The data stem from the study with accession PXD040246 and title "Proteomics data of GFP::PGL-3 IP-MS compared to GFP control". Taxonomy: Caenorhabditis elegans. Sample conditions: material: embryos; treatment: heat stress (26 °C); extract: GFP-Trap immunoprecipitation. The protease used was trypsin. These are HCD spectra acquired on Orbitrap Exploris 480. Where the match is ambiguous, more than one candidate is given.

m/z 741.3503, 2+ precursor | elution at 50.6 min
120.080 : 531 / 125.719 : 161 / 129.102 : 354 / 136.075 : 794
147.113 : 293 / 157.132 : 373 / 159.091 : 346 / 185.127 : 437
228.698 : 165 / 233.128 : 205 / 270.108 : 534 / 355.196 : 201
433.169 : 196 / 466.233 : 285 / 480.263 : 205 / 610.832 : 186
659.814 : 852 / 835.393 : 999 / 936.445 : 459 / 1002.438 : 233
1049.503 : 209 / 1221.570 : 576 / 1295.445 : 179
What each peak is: 147.113 = y1; 480.263 = y3; 835.393 = y6; 936.445 = y7; 1221.570 = y10; 659.814 = y11^2; 433.169 = b4; 1002.438 = b9; 129.102 = y1-18; 233.128 = a2; 270.108 = int. PGD; 120.080 = imm(F); 136.075 = imm(Y); 159.091 = imm(W)
Sequence: YPGDITPEEFWK [secure, 99%]
PTMs: none
Calculated mass: 1480.6874 Da
Error: -0.9 ppm
Share of listed intensity explained: 75%
Cleavages seen: 7 of 11
From protein: Separin homolog sep-1 (sep-1, G5ED39)
Species: Caenorhabditis elegans